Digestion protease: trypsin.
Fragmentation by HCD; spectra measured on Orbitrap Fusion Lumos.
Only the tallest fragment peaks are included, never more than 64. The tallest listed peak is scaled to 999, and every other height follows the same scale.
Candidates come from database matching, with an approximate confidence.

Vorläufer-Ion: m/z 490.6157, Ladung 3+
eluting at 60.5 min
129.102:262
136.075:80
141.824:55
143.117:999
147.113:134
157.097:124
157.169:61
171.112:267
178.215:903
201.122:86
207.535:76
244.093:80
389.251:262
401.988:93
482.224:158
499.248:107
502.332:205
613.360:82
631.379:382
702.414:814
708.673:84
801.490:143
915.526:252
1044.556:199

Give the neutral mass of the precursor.
Taking the proton mass 1.00728 off the m/z and then multiplying by 3 gives 1468.825 Da.

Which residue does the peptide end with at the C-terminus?
It is lysine (K).

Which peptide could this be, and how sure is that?
GIVGVENVAELK[+114.0429]K
How sure: 99%
Close rivals: none

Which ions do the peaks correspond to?
147.113: y1 | 389.251: y2 | 502.332: y3 | 631.379: y4 | 702.414: y5 | 801.490: y6 | 915.526: y7 | 1044.556: y8 | 171.112: b2 | 129.102: y1-H2O | 613.360: y4-H2O | 143.117: a2 | 157.097: int(VG) | 244.093: int(EN)

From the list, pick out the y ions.
y1, y2, y3, y4, y5, y6, y7 and y8.

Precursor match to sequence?
Calculated m/z 490.6156 implies an error of +0.2 ppm.